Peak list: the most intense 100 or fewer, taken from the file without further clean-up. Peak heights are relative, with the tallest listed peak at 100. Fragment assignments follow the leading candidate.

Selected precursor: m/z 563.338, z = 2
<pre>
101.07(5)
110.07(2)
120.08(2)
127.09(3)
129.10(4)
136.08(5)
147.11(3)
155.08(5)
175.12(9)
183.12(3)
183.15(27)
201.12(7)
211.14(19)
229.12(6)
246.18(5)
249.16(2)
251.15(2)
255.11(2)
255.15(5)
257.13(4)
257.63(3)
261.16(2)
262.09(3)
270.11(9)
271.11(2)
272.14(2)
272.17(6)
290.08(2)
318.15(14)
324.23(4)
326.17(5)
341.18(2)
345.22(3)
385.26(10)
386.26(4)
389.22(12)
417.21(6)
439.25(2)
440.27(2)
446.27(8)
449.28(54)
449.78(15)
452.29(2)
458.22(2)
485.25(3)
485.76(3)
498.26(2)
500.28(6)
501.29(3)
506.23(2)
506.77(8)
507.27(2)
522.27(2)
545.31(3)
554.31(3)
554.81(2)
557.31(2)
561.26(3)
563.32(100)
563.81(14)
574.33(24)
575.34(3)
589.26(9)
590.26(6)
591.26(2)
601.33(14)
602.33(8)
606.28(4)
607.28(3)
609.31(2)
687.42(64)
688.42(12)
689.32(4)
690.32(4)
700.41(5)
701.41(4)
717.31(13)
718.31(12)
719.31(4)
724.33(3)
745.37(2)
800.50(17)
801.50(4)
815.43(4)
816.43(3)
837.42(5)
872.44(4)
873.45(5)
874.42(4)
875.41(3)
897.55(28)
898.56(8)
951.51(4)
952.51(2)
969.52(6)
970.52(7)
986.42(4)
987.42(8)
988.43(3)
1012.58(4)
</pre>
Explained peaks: 101.07 (imm Q); 175.12 (y1); 183.15 (PI-CO internal); 201.12 (a2); 211.14 (PI internal); 229.12 (b2); 324.23 (PII internal); 326.17 (b3); 345.22 (y3); 439.25 (b4); 440.27 (y8-H2O(2+)); 446.27 (y4); 449.28 (y8(2+)); 449.78 (y8(2+) M+1); 452.29 (PIIQ internal); 557.31 (y5-NH3); 574.33 (y5); 575.34 (y5 M+1); 687.42 (y6); 688.42 (y6 M+1); 800.50 (y7); 801.50 (y7 M+1); 897.55 (y8); 898.56 (y8 M+1); 1012.58 (y9)
Suggested sequence: LDPIIQTGIR (confidence 99%)
Intensity explained: 43%; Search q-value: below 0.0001; Protein: ParB-like partition protein (Celly_0248, F0RH45); Position in protein: 179-188; Species: Cellulophaga lytica
Likely interfering peptide: DRWMQPGDVTDIPR/3 at m/z 562.61, with 272.14 (b2); 272.17 (y2); 385.26 (y3); 458.22 (b3); 500.28 (y4); 589.26 (b4); 601.33 (y5); 717.31 (b5); 815.43 (y7); 872.44 (y8); 986.42 (b8)

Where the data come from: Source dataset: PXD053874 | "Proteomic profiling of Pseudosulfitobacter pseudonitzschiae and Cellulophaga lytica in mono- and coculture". Organisms in this study: Cellulophaga lytica and Pseudosulfitobacter pseudonitzschiae. Cells harvested from RMAR agar plates, lysed in SDS/DTT buffer by sonication, digested using protein aggregation capture on microparticles; nano-LC (nLC1000) Orbitrap Exploris 480 data-dependent MS/MS, label-free quantification with MaxQuant. The sample was digested using trypsin. Instrument = Orbitrap Exploris 480; fragmentation = HCD.